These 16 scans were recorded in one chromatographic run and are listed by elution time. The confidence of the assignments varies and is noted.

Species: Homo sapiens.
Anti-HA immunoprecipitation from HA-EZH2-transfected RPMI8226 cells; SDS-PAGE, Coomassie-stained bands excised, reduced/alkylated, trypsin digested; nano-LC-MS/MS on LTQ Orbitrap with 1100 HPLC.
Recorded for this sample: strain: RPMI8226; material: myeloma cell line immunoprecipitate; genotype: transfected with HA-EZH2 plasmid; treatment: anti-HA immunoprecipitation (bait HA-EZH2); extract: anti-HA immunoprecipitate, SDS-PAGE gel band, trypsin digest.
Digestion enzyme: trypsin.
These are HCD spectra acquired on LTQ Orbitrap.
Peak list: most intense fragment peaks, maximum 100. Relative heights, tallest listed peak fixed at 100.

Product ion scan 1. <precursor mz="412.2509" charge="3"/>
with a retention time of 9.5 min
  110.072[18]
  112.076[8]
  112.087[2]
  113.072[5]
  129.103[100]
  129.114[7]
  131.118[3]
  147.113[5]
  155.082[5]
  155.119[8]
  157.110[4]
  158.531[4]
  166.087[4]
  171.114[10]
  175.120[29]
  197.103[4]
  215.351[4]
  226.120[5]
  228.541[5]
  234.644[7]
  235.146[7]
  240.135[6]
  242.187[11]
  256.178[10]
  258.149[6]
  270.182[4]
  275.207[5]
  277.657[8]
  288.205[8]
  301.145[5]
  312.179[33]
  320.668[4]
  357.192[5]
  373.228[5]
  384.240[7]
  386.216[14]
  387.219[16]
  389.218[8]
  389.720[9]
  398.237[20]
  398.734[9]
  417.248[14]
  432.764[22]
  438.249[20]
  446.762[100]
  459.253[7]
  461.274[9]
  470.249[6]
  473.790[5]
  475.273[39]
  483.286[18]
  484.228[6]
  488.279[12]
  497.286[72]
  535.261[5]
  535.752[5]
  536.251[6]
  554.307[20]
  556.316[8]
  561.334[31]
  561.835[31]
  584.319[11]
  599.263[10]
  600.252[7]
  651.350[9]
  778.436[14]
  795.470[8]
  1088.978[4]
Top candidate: IKTPPK(+27.99)RPGGR
Confidence: probable, 90%
Monoisotopic mass: 1233.7306 Da
Fragment ions: y1 = 175.120 | y4 = 386.216 | y7 = 795.470 | y7 2+ = 398.237 | y8 2+ = 446.762 | y9 2+ = 497.286 | y10 2+ = 561.334 | b2 = 242.187 | y1-H2O = 157.110 | y7-NH3 = 778.436 | y7-NH3 2+ = 389.720 | y8-NH3 2+ = 438.249 | y9-H2O 2+ = 488.279 | Imm-R-NH3 = 112.087 | Imm-R = 129.114 | y10 2+ M+1 = 561.835

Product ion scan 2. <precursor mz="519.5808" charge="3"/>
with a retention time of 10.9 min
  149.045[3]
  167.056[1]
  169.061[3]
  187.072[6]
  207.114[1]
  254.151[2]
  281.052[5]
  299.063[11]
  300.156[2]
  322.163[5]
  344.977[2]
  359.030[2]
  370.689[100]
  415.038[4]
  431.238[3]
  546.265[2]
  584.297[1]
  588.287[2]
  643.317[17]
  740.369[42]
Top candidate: EIEHVM(+15.99)NVGNQNR as its M+1 isotope
Confidence: uncertain, 45%
Fragment ions: y5 = 588.287

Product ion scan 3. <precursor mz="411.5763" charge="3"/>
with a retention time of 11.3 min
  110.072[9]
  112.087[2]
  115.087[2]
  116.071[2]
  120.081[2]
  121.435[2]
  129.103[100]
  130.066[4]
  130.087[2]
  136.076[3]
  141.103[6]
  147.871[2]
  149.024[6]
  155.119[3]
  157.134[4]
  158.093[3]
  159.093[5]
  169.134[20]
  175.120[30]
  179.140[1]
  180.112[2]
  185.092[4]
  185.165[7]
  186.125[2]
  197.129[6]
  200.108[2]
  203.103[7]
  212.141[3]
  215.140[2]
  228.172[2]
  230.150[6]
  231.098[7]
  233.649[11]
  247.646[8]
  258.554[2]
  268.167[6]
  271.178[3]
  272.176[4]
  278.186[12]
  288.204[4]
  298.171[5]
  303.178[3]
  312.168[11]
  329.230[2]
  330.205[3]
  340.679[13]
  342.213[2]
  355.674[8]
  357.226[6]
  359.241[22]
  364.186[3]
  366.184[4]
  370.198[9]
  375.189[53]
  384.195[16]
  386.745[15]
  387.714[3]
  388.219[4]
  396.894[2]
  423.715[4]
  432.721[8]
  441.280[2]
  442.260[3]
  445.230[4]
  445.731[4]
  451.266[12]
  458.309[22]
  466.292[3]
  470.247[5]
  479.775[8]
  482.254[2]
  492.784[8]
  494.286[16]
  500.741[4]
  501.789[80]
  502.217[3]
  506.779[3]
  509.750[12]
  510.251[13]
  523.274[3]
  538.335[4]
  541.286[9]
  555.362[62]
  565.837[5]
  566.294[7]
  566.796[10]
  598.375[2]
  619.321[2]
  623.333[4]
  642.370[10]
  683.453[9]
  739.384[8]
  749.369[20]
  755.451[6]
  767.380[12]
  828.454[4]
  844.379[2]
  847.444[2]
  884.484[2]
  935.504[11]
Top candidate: TKTELSQLRR as its M+1 isotope
Confidence: secure, 98%
Monoisotopic mass: 1230.7044 Da
Fragment ions: y1 = 175.120 | y5 2+ = 330.205 | y6 2+ = 386.745 | y7 2+ = 451.266 | y8 2+ = 501.789 | y9 2+ = 565.837 | b2 = 230.150 | y1-NH3 = 158.093 | y5-NH3 = 642.370 | y6-NH3 = 755.451 | y7-H2O 2+ = 442.260 | y8-H2O 2+ = 492.784 | b2-H2O = 212.141 | b8-NH3 = 884.484 | Imm-R-NH3 = 112.087

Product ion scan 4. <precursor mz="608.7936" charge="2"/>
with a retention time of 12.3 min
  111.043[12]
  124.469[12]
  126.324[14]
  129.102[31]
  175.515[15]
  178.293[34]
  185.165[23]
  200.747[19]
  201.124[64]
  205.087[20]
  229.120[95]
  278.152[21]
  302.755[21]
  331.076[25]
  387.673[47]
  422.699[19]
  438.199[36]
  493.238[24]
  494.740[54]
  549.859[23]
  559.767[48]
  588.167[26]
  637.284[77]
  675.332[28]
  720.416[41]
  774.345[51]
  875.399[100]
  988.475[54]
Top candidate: VEITHC(+71.04)GQMK
Confidence: favoured, 70%
Fragment ions: y2 = 278.152 | y5 = 637.284 | y6 = 774.345 | y6 2+ = 387.673 | y7 = 875.399 | y7 2+ = 438.199 | y8 = 988.475 | y8 2+ = 494.740 | b2 = 229.120 | y1-H2O = 129.102 | a2 = 201.124

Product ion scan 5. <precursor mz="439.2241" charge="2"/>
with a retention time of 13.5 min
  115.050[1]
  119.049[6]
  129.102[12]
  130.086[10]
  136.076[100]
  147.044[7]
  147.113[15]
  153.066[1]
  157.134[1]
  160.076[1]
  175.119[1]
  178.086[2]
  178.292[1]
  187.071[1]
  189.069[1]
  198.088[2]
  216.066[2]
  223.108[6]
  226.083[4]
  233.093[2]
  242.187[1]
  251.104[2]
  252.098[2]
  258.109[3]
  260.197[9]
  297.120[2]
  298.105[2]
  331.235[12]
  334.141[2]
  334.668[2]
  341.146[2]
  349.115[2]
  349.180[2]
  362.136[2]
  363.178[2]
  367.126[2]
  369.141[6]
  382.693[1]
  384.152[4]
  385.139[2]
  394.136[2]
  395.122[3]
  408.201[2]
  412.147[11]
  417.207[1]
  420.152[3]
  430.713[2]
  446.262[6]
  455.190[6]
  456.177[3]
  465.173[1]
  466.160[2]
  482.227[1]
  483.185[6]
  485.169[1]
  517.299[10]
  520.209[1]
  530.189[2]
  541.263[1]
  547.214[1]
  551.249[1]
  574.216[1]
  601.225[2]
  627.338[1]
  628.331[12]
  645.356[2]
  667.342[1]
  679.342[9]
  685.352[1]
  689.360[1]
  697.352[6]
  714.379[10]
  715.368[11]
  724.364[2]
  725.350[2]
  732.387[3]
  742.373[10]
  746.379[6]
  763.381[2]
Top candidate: YS(-18.01)QADALK
Confidence: probable, 90%
Monoisotopic mass: 876.4341 Da
Fragment ions: y1 = 147.113 | y2 = 260.197 | y3 = 331.235 | y4 = 446.262 | y5 = 517.299 | y6 = 645.356 | y7 = 714.379 | b2 = 233.093 | b5 = 547.214 | y1-H2O = 129.102 | y1-NH3 = 130.086 | y2-H2O = 242.187 | y6-NH3 = 628.331 | y7-NH3 = 697.352 | y7-NH3 2+ = 349.180 | b5-NH3 = 530.189 | b6-NH3 = 601.225 | prec-NH3 2+ = 430.713 | internal AD = 187.071 | internal S(-18.01)Q = 198.088 | internal ADA = 258.109 | internal S(-18.01)QAD = 384.152 | Imm-Y = 136.076

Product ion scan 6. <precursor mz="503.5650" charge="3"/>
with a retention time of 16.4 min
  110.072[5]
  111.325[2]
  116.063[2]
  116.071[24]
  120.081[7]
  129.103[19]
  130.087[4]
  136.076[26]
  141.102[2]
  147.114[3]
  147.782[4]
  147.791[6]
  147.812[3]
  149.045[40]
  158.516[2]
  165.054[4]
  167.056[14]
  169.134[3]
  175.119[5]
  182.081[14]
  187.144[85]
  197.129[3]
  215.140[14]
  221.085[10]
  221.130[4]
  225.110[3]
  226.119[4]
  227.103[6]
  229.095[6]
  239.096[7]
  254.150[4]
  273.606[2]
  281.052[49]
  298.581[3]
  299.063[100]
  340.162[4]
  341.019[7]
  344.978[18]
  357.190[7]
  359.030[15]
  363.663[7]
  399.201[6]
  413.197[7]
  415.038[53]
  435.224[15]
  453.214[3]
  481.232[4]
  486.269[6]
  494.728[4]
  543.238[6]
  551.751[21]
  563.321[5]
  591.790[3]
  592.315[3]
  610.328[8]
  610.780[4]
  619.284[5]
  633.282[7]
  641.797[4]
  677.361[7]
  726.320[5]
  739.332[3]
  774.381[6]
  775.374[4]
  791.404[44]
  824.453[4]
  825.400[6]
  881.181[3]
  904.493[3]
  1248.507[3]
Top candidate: KDGSSNHVYNYQP
Confidence: probable, 85%
Monoisotopic mass: 1507.6692 Da
Fragment ions: y1 = 116.071 | b7 = 726.320 | b7 2+ = 363.663 | b8 2+ = 413.197 | b9 2+ = 494.728 | b10 2+ = 551.751 | b11 2+ = 633.282 | b2-H2O = 226.119 | b2-NH3 = 227.103 | b10-NH3 2+ = 543.238 | Imm-H = 110.072 | Imm-Y = 136.076

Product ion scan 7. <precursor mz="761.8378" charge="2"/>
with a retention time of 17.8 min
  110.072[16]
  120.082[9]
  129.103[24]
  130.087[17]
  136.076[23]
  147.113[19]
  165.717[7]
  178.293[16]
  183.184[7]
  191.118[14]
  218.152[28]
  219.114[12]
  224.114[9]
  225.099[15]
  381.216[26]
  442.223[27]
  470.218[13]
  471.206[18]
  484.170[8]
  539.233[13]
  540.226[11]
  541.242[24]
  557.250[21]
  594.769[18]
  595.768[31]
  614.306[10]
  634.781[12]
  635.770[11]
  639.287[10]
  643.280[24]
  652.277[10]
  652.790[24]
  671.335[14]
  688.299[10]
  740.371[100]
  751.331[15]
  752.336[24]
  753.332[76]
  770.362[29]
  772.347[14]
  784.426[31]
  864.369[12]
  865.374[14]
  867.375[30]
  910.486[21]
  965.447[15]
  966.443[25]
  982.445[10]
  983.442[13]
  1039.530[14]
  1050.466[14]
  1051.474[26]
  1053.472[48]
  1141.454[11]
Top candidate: FANHSVNPN(+0.98)C(+57.02)YAK
Confidence: secure, 98%
Monoisotopic mass: 1521.6671 Da
Fragment ions: y1 = 147.113 | y2 = 218.152 | y3 = 381.216 | y4 = 541.242 | y6 = 753.332 | y7 = 867.375 | y8 = 966.443 | y9 = 1053.472 | y10 2+ = 595.768 | y11 2+ = 652.790 | b2 = 219.114 | b4 = 470.218 | b5 = 557.250 | b7 = 770.362 | b9 = 982.445 | y1-H2O = 129.103 | y1-NH3 = 130.087 | b5-H2O = 539.233 | b5-NH3 = 540.226 | b6-NH3 = 639.287 | a2 = 191.118 | a4 = 442.223 | internal HS = 225.099 | Imm-H = 110.072 | Imm-F = 120.082 | Imm-Y = 136.076

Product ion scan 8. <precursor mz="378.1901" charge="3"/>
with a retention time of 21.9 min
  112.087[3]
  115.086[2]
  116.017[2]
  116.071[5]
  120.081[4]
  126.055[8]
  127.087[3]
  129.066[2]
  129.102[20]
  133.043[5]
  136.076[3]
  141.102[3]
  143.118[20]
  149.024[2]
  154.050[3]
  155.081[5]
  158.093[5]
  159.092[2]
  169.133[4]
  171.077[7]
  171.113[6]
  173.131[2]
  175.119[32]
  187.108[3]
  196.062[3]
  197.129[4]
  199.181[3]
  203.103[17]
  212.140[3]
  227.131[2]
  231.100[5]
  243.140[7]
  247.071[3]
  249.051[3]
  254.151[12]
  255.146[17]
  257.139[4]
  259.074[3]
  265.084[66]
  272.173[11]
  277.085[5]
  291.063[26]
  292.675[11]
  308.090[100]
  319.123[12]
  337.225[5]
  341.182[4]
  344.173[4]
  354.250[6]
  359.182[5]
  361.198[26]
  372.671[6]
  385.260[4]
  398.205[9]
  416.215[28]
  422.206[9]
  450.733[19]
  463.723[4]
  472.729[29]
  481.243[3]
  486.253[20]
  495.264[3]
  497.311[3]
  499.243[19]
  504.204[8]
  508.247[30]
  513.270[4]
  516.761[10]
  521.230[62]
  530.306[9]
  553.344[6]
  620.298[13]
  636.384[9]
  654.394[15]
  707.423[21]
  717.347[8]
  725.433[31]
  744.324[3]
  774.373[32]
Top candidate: SE(+14.02)KGPVC(+57.02)WR
Confidence: probable, 85%
Monoisotopic mass: 1131.5495 Da
Fragment ions: y1 = 175.119 | y2 = 361.198 | y3 = 521.230 | y4 = 620.298 | y5 = 717.347 | y5 2+ = 359.182 | y6 = 774.373 | b2 = 231.100 | b4 = 416.215 | b5 = 513.270 | b5 2+ = 257.139 | y1-NH3 = 158.093 | y2-NH3 = 344.173 | y3-NH3 = 504.204 | b3-H2O = 341.182 | b4-H2O = 398.205 | a2 = 203.103 | internal GPV = 254.151 | Imm-R-NH3 = 112.087 | Imm-C(cam) = 133.043 | Imm-W = 159.092

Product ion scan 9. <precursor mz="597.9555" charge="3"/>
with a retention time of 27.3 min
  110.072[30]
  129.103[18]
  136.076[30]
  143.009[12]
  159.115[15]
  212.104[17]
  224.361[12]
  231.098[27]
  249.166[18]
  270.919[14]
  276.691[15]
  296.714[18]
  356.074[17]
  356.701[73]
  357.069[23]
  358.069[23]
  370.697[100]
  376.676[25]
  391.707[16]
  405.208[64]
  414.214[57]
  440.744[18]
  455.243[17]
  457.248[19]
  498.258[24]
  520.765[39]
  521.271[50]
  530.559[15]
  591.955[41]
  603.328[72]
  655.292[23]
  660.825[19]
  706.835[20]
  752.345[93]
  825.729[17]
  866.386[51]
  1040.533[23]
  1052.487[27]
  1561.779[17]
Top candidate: IRFAN(+0.98)HSVNPNC(+57.02)YAK
Confidence: probable, 85%
Monoisotopic mass: 1790.8522 Da
Fragment ions: y5 = 655.292 | y6 = 752.345 | y6 2+ = 376.676 | y7 = 866.386 | y9 = 1052.487 | b5 = 603.328 | b6 2+ = 370.697 | b7 2+ = 414.214 | b9 = 1040.533 | b9 2+ = 520.765 | y1-H2O = 129.103 | b7-H2O 2+ = 405.208 | prec-H2O 3+ = 591.955 | internal NP = 212.104 | Imm-H = 110.072 | Imm-Y = 136.076 | b9 2+ M+1 = 521.271

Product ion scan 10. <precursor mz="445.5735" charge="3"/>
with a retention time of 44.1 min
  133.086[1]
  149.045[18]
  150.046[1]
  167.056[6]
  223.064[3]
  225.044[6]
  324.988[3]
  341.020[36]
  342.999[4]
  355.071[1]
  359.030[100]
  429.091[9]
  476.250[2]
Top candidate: GAKEFAAALTAER
Confidence: uncertain, 40%
Fragment ions: y4 = 476.250

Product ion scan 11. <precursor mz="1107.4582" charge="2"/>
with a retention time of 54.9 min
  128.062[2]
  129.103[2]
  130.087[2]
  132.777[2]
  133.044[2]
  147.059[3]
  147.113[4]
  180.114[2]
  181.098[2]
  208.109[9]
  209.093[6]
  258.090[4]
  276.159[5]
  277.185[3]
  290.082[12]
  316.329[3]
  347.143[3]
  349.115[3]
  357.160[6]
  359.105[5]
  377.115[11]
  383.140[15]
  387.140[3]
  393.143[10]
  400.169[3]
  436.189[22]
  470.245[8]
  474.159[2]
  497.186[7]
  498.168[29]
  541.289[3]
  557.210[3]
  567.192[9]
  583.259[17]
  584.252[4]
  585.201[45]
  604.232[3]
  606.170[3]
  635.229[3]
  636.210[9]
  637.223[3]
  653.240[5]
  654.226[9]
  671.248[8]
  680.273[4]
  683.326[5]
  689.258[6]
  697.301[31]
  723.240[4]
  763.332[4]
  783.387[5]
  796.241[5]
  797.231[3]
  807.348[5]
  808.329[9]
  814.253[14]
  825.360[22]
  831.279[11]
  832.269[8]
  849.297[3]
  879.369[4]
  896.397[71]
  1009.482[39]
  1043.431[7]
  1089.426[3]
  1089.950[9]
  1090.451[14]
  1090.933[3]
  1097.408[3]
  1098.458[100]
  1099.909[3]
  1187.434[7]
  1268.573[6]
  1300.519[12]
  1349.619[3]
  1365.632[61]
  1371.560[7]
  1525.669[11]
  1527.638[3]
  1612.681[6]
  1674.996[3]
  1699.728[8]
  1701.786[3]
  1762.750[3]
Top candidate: QPC(+71.04)DSSC(+57.02)PC(+57.02)VIAQNFC(+57.02)EK
Confidence: favoured, 75%
Fragment ions: y1 = 147.113 | y2 = 276.159 | y3 = 436.189 | y4 = 583.259 | y5 = 697.301 | y6 = 825.360 | y7 = 896.397 | y8 = 1009.482 | y10 = 1268.573 | y11 = 1365.632 | y11 2+ = 683.326 | y12 = 1525.669 | y12 2+ = 763.332 | y13 = 1612.681 | y14 = 1699.728 | y17 2+ = 1043.431 | b3 = 400.169 | b6 = 689.258 | b7 = 849.297 | y1-H2O = 129.103 | y1-NH3 = 130.087 | y5-NH3 = 680.273 | y6-H2O = 807.348 | y6-NH3 = 808.329 | y7-NH3 = 879.369 | b2-H2O = 208.109 | b2-NH3 = 209.093 | b3-NH3 = 383.140 | b4-H2O = 497.186 | b4-NH3 = 498.168 | b5-NH3 = 585.201 | b6-H2O = 671.248 | b7-H2O = 831.279 | b7-NH3 = 832.269 | b10-H2O = 1187.434 | b11-H2O = 1300.519 | b12-H2O = 1371.560 | prec-H2O 2+ = 1098.458 | internal C(+57.02)P = 258.090 | internal C(+71.04)D = 290.082 | internal PC(+57.02)V = 357.160 | internal C(+71.04)DS-H2O = 359.105 | internal C(+71.04)DS = 377.115 | internal PC(+57.02)VI = 470.245 | Imm-C(cam) = 133.044

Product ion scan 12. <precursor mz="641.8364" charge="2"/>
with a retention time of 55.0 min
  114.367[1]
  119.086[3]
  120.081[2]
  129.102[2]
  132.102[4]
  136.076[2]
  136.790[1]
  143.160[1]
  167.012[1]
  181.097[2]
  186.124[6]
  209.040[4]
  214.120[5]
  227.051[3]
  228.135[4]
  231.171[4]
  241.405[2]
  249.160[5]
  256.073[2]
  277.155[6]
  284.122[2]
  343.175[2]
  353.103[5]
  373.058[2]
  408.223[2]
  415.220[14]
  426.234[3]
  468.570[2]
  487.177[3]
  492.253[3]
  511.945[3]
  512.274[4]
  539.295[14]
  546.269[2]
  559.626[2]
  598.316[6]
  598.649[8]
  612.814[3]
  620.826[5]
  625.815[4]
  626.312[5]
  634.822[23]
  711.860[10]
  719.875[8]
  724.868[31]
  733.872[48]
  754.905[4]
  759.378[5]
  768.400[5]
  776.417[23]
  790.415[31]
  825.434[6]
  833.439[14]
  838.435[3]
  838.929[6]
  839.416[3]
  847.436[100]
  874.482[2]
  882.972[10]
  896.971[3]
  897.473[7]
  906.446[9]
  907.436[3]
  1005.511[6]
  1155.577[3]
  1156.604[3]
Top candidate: IYVFGGVNEAGR as its M+1 isotope
Confidence: uncertain, 55%
Fragment ions: y5 = 546.269 | y8 = 759.378 | y9 = 906.446 | y10 = 1005.511 | b2 = 277.155 | a2 = 249.160 | Imm-F = 120.081 | Imm-Y = 136.076

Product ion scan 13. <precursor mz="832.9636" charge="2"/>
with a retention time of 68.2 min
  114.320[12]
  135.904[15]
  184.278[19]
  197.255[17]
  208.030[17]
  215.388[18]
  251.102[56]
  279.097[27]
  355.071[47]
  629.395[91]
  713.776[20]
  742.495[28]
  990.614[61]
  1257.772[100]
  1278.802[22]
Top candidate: DYQPGITFIVVQKR as its M+1 isotope
Confidence: probable, 90%
Monoisotopic mass: 1662.9093 Da
Fragment ions: y6 = 742.495 | y8 = 990.614 | y11 = 1257.772 | y11 2+ = 629.395 | b2 = 279.097 | a2 = 251.102

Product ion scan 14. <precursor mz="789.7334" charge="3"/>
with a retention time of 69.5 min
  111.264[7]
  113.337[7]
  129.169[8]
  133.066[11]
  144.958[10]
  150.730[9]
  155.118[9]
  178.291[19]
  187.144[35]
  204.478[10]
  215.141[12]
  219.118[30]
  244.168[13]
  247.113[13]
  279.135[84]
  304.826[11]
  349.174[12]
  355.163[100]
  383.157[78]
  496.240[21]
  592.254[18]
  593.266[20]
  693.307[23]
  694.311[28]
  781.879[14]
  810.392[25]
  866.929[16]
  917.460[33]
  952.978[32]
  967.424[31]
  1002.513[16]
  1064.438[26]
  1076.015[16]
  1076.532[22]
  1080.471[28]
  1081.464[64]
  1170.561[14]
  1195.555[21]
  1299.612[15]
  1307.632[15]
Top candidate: TIM(+15.99)VATLGPASHSYDESLSTLR as its M+2 isotope
Confidence: probable, 90%
Monoisotopic mass: 2364.1631 Da
Fragment ions: y10 = 1170.561 | y11 = 1307.632 | y14 2+ = 781.879 | y15 2+ = 810.392 | y16 2+ = 866.929 | y17 2+ = 917.460 | y18 2+ = 952.978 | y19 2+ = 1002.513 | b2 = 215.141 | a2 = 187.144

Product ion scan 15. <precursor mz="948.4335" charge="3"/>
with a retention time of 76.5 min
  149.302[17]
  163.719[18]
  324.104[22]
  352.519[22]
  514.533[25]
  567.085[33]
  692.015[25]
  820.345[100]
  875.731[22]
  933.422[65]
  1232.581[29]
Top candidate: DPVQKNEFISEYC(+57.02)GEIISQDEADR as its M+1 isotope
Confidence: uncertain, 60%
Fragment ions: y7 = 820.345 | y8 = 933.422 | y11 = 1232.581

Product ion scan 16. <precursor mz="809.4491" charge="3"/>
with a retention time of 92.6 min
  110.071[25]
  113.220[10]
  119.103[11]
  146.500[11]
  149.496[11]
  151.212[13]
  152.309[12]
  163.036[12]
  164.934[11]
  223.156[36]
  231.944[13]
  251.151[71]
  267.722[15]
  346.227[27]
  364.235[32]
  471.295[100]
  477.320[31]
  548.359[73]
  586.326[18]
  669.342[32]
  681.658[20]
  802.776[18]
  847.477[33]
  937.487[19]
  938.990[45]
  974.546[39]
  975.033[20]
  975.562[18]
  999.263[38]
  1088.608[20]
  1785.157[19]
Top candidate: IHLLAVQNMAKPKQAAC(+57.02)YLVR as its M+2 isotope
Confidence: uncertain, 55%
Fragment ions: b2 = 251.151 | b3 = 364.235 | b4 = 477.320 | b5 = 548.359 | b3-H2O = 346.227 | a2 = 223.156 | prec-H2O 3+ = 802.776 | Imm-H = 110.071